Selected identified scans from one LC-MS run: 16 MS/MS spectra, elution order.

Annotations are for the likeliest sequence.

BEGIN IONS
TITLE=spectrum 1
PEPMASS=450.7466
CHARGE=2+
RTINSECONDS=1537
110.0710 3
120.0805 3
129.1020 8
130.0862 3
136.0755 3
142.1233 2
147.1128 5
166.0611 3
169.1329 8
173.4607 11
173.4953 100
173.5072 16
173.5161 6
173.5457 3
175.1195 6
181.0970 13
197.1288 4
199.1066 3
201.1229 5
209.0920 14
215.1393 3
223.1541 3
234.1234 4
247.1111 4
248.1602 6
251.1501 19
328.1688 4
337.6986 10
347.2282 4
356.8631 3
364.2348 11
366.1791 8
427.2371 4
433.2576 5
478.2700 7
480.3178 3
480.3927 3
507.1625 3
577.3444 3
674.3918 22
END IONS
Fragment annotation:
* 147.1128 = y(1) +K
* 248.1602 = y(2) +T
* 347.2282 = y(3) +V
* 478.2700 = y(4) +M
* 674.3918 = y(6) +PV
* 337.6986 = y(6)²⁺
* 129.1020 = y(1)-H2O
* 130.0862 = y(1)-NH3
* 209.0920 = b(2)-H2O
* 199.1066 = a(2)
* 328.1688 = PVM internal
* 427.2371 = PVMV internal
Peptide: EPPVMVTK (99%)
Molecular formula: C40H69N9O12S | Neutral mass: 899.479 Da

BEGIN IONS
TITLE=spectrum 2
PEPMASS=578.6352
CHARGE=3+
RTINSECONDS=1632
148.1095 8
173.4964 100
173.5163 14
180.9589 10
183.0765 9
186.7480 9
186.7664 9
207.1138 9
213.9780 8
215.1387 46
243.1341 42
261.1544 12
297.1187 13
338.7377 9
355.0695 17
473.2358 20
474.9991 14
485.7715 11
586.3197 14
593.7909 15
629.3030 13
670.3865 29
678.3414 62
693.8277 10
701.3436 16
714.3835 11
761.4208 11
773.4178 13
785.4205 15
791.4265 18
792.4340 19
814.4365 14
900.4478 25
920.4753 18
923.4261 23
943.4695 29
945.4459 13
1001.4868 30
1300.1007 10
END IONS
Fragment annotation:
* 678.3414 = y(7)
* 791.4265 = y(8) +L
* 920.4753 = y(9) +E
* 701.3436 = b(7)
* 814.4365 = b(8) +L
* 943.4695 = b(9) +E
* 773.4178 = y(8)-H2O
* 792.4340 = y(8) 13C
Peptide: VKEEGTGLELTGQASSK (90%)
Molecular formula: C72H124N20O29 | Neutral mass: 1732.884 Da

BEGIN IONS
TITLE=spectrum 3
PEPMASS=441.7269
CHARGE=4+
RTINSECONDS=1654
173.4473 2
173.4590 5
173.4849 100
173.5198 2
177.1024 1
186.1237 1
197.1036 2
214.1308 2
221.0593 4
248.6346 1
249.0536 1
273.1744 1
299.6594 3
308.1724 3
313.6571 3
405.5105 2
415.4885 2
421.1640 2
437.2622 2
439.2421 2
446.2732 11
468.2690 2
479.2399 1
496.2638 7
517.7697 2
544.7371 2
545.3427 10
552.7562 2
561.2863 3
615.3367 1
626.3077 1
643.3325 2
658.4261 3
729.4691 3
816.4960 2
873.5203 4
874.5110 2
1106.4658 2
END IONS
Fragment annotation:
* 446.2732 = y(5)
* 545.3427 = y(6) +V
* 273.1744 = y(6)²⁺
* 658.4261 = y(7) +I
* 729.4691 = y(8) +A
* 816.4960 = y(9) +S
* 873.5203 = y(10) +G
* 437.2622 = y(10)²⁺
* 517.7697 = y(11)²⁺ +C[Carboxymethyl]
* 561.2863 = y(12)²⁺ +S
* 214.1308 = b(2) +GR
* 439.2421 = b(4) +PQ
* 496.2638 = b(5) +G
* 248.6346 = b(5)²⁺
* 643.3325 = b(6) +F
* 1106.4658 = b(11)
* 197.1036 = b(2)-NH3
* 479.2399 = b(5)-NH3
* 626.3077 = b(6)-NH3
* 313.6571 = b(6)-NH3²⁺
* 544.7371 = b(11)-H2O²⁺
* 468.2690 = a(5)
* 615.3367 = a(6)
Peptide: GRPQGFSC[Carboxymethyl]GSAIVGGGKK (99%)
Molecular formula: C74H122N24O24S | Neutral mass: 1762.878 Da

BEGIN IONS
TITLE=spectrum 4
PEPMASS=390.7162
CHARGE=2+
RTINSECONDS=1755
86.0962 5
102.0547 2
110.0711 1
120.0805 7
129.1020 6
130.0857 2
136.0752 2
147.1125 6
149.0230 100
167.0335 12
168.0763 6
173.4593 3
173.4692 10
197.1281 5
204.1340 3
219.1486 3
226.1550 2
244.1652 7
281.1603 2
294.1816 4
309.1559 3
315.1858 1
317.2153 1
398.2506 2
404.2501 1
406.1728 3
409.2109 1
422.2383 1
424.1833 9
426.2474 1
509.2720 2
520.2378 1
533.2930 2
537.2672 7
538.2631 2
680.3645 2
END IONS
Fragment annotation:
* 147.1125 = y(1) +K
* 244.1652 = y(2) +P
* 309.1559 = b(3) +NPP
* 424.1833 = b(4) +D
* 537.2672 = b(5) +L
* 129.1020 = y(1)-H2O
* 130.0857 = y(1)-NH3
* 226.1550 = y(2)-H2O
* 406.1728 = b(4)-H2O
* 520.2378 = b(5)-NH3
* 281.1603 = a(3)
* 509.2720 = a(5)
* 86.0962 = imm L/I
Peptide: NPPDLPK (90%)
Molecular formula: C35H57N9O11 | Neutral mass: 779.418 Da

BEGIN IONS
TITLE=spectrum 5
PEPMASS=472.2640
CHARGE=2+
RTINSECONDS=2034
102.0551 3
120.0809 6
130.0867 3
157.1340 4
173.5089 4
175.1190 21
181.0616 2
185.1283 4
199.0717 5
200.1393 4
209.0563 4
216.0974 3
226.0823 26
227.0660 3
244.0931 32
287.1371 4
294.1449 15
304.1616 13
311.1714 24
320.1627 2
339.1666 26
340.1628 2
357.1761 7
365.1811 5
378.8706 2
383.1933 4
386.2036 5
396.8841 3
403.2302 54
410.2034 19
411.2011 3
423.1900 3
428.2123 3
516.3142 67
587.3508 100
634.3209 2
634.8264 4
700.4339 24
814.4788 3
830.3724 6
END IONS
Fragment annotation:
* 175.1190 = y(1) +R
* 304.1616 = y(2) +E
* 403.2302 = y(3) +V
* 516.3142 = y(4) +I
* 587.3508 = y(5) +A
* 700.4339 = y(6) +I
* 814.4788 = y(7) +N
* 244.0931 = b(2) +EN
* 357.1761 = b(3) +I
* 428.2123 = b(4) +A
* 287.1371 = y(2)-NH3
* 386.2036 = y(3)-NH3
* 226.0823 = b(2)-H2O
* 227.0660 = b(2)-NH3
* 339.1666 = b(3)-H2O
* 410.2034 = b(4)-H2O
* 102.0551 = a(1)
* 216.0974 = a(2)
* 157.1340 = IA-CO internal
* 185.1283 = IA internal
Peptide: ENIAIVER (99%)
Molecular formula: C40H70N12O14 | Neutral mass: 942.513 Da

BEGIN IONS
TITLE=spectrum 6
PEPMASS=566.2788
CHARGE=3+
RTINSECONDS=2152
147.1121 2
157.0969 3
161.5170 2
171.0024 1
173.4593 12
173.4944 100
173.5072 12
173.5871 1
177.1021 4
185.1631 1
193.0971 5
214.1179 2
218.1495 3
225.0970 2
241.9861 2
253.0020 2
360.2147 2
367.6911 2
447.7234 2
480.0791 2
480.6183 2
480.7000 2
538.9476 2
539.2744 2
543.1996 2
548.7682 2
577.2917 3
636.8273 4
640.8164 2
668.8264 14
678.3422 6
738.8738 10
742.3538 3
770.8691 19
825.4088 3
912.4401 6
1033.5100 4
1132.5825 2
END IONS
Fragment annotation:
* 147.1121 = y(1) +K
* 218.1495 = y(2) +A
* 1033.5100 = y(10)
* 1132.5825 = y(11) +V
* 668.8264 = y(13)²⁺ +GM[Oxidation]
* 742.3538 = y(14)²⁺ +F
* 770.8691 = y(15)²⁺ +G
* 157.0969 = b(2) +GV
* 214.1179 = b(3) +G
* 636.8273 = y(13)-CH4SO²⁺
* 738.8738 = y(15)-CH4SO²⁺
Peptide: GVGFGM[Oxidation]VDSEKDAAVAK (90%)
Molecular formula: C72H117N19O26S | Neutral mass: 1695.815 Da
Likely interfering peptide: GYSFTTTAER (2+), giving y(5) 577.2917, y(6) 678.3422, y(7) 825.4088, y(8) 912.4401

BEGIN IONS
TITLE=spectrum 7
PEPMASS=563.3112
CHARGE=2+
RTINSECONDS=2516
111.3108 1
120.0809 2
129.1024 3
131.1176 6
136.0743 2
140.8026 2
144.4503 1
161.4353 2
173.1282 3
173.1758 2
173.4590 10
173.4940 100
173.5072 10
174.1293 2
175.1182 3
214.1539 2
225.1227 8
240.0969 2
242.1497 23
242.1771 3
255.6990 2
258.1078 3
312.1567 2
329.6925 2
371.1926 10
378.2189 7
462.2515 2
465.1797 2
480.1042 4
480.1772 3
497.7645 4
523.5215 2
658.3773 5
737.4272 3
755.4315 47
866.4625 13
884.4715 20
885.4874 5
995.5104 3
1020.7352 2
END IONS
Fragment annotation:
* 462.2515 = y(4)
* 658.3773 = y(6) +PV
* 329.6925 = y(6)²⁺
* 755.4315 = y(7) +P
* 378.2189 = y(7)²⁺
* 884.4715 = y(8) +E
* 242.1497 = b(2) +IQ
* 371.1926 = b(3) +E
* 129.1024 = y(1)-H2O
* 866.4625 = y(8)-H2O
* 995.5104 = y(9)-NH3
* 497.7645 = y(9)-H2O²⁺
* 225.1227 = b(2)-NH3
* 214.1539 = a(2)
* 240.0969 = QE-H2O internal
* 258.1078 = QE internal
* 312.1567 = PVD internal
Peptide: IQEPPVDLSK (90%)
Molecular formula: C50H84N12O17 | Neutral mass: 1124.608 Da

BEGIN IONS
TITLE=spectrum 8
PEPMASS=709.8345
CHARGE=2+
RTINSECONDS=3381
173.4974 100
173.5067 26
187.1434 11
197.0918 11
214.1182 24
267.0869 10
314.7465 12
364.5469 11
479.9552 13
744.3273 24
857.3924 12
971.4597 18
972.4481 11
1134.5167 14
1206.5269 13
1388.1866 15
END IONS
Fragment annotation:
* 744.3273 = y(6)
* 857.3924 = y(7) +I
* 971.4597 = y(8) +N
* 1134.5167 = y(9) +Y
* 214.1182 = b(2) +VN
* 197.0918 = b(2)-NH3
Peptide: VNAYNISESMYK (90%)
Molecular formula: C62H95N15O21S | Neutral mass: 1417.654 Da

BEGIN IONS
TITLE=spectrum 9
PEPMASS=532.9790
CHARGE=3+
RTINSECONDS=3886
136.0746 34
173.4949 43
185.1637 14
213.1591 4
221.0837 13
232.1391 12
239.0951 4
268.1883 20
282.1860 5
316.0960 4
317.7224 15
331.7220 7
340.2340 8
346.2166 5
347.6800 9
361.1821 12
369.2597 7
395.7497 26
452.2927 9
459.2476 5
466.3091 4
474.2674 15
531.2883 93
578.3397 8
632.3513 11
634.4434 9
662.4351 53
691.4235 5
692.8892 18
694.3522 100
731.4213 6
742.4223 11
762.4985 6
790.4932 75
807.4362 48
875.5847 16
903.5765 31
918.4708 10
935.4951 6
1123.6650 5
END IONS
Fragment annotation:
* 232.1391 = y(2) +GR
* 361.1821 = y(3) +E
* 474.2674 = y(4) +I
* 531.2883 = y(5) +G
* 694.3522 = y(6) +Y
* 347.6800 = y(6)²⁺
* 807.4362 = y(7) +I
* 935.4951 = y(8) +Q
* 692.8892 = y(12)²⁺
* 742.4223 = y(13)²⁺ +V
* 213.1591 = b(2) +LV
* 369.2597 = b(3) +R
* 466.3091 = b(4) +P
* 282.1860 = b(5)²⁺ +P
* 662.4351 = b(6) +V
* 331.7220 = b(6)²⁺
* 790.4932 = b(7) +Q
* 395.7497 = b(7)²⁺
* 903.5765 = b(8) +I
* 452.2927 = b(8)²⁺
* 1123.6650 = b(10) +YG
* 918.4708 = y(8)-NH3
* 459.2476 = y(8)-H2O²⁺
* 185.1637 = a(2)
* 634.4434 = a(6)
* 762.4985 = a(7)
* 875.5847 = a(8)
* 136.0746 = imm Y
Peptide: LVRPPVQIYGIEGR (99%)
Molecular formula: C73H121N21O19 | Neutral mass: 1595.915 Da

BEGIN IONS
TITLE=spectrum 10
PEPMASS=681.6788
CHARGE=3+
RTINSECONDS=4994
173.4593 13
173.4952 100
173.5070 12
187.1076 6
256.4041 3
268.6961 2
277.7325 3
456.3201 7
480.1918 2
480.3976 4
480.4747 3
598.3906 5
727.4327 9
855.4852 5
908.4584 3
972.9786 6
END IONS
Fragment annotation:
* 456.3201 = y(4)
* 598.3906 = y(6) +AA
* 727.4327 = y(7) +E
* 855.4852 = y(8) +Q
* 908.4584 = y(16)²⁺
Peptide: VGADLSHVFC[Carboxymethyl]TQEAAPVIK (90%)
Molecular formula: C90H143N23O29S | Neutral mass: 2042.015 Da

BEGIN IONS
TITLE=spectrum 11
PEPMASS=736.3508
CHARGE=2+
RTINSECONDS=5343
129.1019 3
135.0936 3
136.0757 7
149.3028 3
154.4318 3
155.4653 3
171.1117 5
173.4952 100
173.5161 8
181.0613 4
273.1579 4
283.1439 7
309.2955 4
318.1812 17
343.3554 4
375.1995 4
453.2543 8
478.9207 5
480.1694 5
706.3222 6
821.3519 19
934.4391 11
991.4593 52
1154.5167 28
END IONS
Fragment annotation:
* 706.3222 = y(6)
* 821.3519 = y(7) +D
* 934.4391 = y(8) +L
* 991.4593 = y(9) +G
* 1154.5167 = y(10) +Y
* 171.1117 = b(2) +LG
* 318.1812 = b(3) +F
* 129.1019 = y(1)-H2O
* 136.0757 = imm Y
Peptide: LGFYGLDESDLDK (99%)
Molecular formula: C66H98N14O24 | Neutral mass: 1470.687 Da

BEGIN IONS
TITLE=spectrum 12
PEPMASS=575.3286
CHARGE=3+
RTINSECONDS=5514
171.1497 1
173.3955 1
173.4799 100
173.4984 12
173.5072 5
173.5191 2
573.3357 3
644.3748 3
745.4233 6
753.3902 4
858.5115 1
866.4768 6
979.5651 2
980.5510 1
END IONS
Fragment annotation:
* 573.3357 = y(5)
* 644.3748 = y(6) +A
* 745.4233 = y(7) +T
* 858.5115 = y(8) +I
* 753.3902 = b(6)
* 866.4768 = b(7) +L
* 979.5651 = b(8) +I
Peptide: RPQLEELITAAQNLK (90%)
Molecular formula: C75H130N22O24 | Neutral mass: 1722.964 Da

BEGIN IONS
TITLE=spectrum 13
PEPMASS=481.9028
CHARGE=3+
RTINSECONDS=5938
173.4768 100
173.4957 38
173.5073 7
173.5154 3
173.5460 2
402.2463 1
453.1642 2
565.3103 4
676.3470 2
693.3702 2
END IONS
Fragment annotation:
* 402.2463 = y(3) +NIR
* 565.3103 = y(4) +Y
* 693.3702 = y(5) +Q
* 676.3470 = y(5)-NH3
Peptide: ESIFC[Carboxymethyl]IQYNIR (90%)
Molecular formula: C64H98N16O20S | Neutral mass: 1442.687 Da

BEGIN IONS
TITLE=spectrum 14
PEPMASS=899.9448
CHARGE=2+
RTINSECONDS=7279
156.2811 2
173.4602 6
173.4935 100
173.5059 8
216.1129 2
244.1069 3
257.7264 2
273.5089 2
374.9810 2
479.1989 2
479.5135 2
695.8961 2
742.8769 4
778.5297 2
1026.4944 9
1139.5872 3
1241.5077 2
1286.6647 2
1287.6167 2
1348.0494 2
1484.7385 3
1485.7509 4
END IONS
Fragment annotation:
* 1026.4944 = y(9)
* 1139.5872 = y(10) +I
* 1286.6647 = y(11) +F
* 1484.7385 = y(13) +PT
* 742.8769 = y(13)²⁺
* 244.1069 = b(2) +GW
* 216.1129 = a(2)
* 1485.7509 = y(13) 13C
Peptide: GWAPTFIGYSLQGLC[Carboxymethyl]K (90%)
Molecular formula: C84H123N19O23S | Neutral mass: 1797.875 Da

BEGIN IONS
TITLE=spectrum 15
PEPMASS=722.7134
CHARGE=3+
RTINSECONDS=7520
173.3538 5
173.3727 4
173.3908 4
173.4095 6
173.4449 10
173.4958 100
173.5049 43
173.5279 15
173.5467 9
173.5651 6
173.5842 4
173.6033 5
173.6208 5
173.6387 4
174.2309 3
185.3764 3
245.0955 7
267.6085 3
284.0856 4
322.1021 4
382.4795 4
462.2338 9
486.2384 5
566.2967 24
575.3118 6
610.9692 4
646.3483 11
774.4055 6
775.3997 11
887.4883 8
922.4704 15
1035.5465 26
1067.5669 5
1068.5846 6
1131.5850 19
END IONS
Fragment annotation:
* 462.2338 = y(4)
* 575.3118 = y(5) +I
* 646.3483 = y(6) +A
* 774.4055 = y(7) +Q
* 887.4883 = y(8) +L
* 1131.5850 = y(10) +PM[Oxidation]
* 566.2967 = y(10)²⁺
* 775.3997 = b(6)
* 922.4704 = b(7) +F
* 1035.5465 = b(8) +L
* 486.2384 = PM[Oxidation]LQ internal
Peptide: KIEFEQFLPM[Oxidation]LQAISNNK (90%)
Molecular formula: C98H156N24O29S | Neutral mass: 2165.118 Da

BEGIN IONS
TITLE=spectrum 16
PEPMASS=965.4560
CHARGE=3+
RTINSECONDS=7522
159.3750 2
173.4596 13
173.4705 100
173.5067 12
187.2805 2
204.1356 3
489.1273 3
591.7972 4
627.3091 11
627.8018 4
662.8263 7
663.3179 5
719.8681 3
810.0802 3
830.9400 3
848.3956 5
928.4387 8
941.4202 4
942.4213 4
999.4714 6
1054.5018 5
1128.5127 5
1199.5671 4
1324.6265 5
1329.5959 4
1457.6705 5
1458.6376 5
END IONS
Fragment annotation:
* 204.1356 = y(2) +GK
* 928.4387 = y(8)
* 999.4714 = y(9) +A
* 1128.5127 = y(10) +E
* 1199.5671 = y(11) +A
* 941.4202 = b(8)
* 1054.5018 = b(9) +I
* 591.7972 = b(10)²⁺ +Q
* 627.3091 = b(11)²⁺ +A
* 1324.6265 = b(12) +A
* 662.8263 = b(12)²⁺
* 848.3956 = b(15)²⁺ +LEE
* 942.4213 = b(8) 13C
Peptide: [Gln->pyro-Glu]-QVEQEKSEIQAALEEAEASLEHEEGK (90%)
Molecular formula: C121H192N32O50 | Neutral mass: 2893.346 Da

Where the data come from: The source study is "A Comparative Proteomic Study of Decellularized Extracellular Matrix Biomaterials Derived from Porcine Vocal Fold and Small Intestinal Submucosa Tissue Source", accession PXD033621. Derived from Sus scrofa. Protein digestion was performed with trypsin. The data come from Orbitrap Fusion.